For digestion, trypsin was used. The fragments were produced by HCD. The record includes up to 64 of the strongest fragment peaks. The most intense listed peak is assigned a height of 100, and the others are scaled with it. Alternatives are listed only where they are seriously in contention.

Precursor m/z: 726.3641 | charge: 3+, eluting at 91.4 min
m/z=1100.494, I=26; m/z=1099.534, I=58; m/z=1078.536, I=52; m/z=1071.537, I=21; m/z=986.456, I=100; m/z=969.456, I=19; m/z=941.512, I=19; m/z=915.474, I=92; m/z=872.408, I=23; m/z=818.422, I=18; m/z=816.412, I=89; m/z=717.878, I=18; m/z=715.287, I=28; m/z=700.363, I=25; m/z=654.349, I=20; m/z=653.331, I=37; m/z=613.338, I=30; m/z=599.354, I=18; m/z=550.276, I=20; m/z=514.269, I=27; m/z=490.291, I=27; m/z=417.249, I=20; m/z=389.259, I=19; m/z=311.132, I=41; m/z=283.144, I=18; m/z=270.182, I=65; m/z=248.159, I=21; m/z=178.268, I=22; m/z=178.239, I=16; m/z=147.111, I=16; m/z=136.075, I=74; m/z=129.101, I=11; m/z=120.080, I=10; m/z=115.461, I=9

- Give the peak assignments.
  y1 at 147.11 | y2 at 248.16 | y4 at 490.29 | y6 at 816.41 | y7 at 915.47 | y8 at 1078.54 | y10^2+ at 653.33 | b4 at 514.27 | b5 at 613.34 | b6 at 700.36 | b8 at 872.41 | b9 at 986.46 | b10 at 1099.53 | b10^2+ at 550.28 | y1-H2O at 129.10 | a10 at 1071.54 | imm(Y) at 136.08

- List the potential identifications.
  LRDEVSGN(+0.98)NLYVYYIETK 0.95

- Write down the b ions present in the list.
  b4, b5, b6, b8, b9 and b10.